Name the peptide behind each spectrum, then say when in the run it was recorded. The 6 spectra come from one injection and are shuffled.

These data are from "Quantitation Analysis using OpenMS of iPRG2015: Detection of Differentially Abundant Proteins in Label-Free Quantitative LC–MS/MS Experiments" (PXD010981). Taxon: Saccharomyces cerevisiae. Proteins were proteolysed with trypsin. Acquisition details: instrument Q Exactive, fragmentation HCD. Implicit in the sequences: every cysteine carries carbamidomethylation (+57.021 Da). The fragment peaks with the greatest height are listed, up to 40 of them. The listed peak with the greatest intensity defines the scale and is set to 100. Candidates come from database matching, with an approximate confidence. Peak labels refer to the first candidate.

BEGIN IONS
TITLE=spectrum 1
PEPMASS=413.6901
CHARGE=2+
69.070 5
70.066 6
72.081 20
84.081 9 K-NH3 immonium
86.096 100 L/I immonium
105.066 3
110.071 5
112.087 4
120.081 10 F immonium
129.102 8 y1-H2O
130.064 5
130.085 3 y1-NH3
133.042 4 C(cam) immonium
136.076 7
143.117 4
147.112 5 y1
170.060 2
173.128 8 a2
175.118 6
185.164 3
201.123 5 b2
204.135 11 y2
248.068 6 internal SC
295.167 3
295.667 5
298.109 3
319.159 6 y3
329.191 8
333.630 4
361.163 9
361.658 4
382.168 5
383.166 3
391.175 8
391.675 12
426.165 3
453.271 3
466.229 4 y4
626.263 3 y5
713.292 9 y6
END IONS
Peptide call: ISCFDGK
Chance of being right: 99%
RT (min): 29.1

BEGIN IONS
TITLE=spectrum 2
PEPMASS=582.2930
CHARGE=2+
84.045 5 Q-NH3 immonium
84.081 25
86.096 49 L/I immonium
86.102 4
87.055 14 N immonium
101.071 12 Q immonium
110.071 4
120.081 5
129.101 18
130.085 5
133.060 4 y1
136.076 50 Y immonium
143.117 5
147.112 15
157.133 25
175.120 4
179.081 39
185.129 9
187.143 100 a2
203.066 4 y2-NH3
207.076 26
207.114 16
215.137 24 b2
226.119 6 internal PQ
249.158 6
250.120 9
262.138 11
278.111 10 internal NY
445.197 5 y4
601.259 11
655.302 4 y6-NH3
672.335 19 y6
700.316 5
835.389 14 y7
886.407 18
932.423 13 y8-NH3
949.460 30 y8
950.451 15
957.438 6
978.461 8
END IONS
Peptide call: TLNYARPQSN
Chance of being right: 99%
RT (min): 32.9

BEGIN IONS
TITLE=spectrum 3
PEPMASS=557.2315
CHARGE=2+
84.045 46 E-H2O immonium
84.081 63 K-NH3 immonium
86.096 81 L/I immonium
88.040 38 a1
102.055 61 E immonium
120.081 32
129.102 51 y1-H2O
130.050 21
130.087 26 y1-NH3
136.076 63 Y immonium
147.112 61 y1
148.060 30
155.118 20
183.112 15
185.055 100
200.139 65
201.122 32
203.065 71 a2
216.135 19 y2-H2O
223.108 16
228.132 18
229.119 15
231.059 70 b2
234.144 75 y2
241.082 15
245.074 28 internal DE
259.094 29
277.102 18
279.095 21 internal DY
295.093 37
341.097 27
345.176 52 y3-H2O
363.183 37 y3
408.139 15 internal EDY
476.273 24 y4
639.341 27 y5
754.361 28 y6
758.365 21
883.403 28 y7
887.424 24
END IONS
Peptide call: DDEDYIESK
Chance of being right: 99%
RT (min): 35.0

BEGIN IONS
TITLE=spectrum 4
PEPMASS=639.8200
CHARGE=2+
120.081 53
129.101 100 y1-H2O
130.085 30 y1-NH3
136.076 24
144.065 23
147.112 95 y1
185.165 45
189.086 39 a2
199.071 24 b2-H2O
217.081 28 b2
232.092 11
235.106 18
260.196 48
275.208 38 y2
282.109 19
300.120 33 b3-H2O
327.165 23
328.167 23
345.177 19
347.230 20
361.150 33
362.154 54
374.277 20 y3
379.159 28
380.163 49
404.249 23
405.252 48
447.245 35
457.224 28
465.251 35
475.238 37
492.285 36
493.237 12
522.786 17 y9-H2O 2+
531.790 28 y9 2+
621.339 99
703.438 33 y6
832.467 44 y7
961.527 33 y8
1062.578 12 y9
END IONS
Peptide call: DTTEETEVVKK
Chance of being right: 90%
RT (min): 25.4

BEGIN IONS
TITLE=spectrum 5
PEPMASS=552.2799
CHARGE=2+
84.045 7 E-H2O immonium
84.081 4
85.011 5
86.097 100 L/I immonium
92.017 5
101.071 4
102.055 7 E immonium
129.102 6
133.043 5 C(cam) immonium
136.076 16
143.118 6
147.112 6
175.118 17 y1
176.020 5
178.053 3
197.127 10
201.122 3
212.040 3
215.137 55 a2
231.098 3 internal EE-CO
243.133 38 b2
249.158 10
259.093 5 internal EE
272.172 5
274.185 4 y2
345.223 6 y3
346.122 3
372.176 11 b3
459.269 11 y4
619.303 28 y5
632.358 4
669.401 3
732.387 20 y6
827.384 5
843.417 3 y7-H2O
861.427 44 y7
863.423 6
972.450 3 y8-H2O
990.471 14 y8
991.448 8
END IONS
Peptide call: IEEICNAVR
Chance of being right: 99%
RT (min): 45.3

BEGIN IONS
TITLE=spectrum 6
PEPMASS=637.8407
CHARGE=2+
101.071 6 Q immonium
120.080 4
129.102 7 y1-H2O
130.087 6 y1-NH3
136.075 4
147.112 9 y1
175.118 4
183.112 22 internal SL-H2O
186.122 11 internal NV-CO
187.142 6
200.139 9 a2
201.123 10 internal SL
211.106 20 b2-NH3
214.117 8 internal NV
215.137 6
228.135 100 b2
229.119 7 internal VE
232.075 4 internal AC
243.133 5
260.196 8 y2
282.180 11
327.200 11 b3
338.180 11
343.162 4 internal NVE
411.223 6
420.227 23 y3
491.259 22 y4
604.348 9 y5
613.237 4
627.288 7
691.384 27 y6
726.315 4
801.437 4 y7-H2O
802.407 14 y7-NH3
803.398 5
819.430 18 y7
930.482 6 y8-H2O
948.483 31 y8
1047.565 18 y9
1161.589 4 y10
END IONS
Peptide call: LNVEQSLACLK
Chance of being right: 99%
RT (min): 73.8